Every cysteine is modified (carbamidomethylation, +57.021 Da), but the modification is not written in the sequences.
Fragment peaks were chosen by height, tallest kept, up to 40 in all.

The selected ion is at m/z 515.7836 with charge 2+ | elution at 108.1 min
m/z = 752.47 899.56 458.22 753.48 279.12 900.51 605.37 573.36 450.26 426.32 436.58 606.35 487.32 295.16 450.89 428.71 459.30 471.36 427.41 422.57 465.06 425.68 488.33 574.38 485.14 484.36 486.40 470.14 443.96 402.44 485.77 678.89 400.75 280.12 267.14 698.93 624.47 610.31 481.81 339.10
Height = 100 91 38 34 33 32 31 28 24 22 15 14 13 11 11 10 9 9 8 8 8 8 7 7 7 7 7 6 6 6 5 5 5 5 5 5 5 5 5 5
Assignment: KSEIFFFL
Estimated confidence: high, 98%
Not ruled out: none found
Formula: C53H75N9O12
Calculated mass: 1029.5535 Da
Share of listed intensity explained: 72%
Bonds covered: 4 of 7
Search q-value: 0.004
From protein: Uncharacterized protein (mhp478, Q600H7)
Position in protein: 377-384
Observed mass: 1029.553 Da
Peptide ends: one end was not made by the enzyme
Ion assignments:
ion	m/z
y2	279.12
y3	426.32
y3 M+1	427.41
b7++	450.26
b4	458.22
b4 M+1	459.30
y4	573.36
y4 M+1	574.38
b5	605.37
b5 M+1	606.35
b6	752.47
b6 M+1	753.48
b7	899.56
b7 M+1	900.51

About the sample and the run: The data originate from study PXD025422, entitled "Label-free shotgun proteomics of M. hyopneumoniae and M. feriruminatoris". Species in the dataset: Mesomycoplasma hyopneumoniae 232 and Mycoplasma feriruminatoris. Recorded for this sample: strain: 232; material: cells; medium: Hayflick medium without glucose with 0.5% sodium pyruvate; time: 48 h growth. Enzyme used for proteolysis: trypsin. Acquired on LTQ Orbitrap Velos with CID. MS2 resolution: low (0.5 m/z tolerance).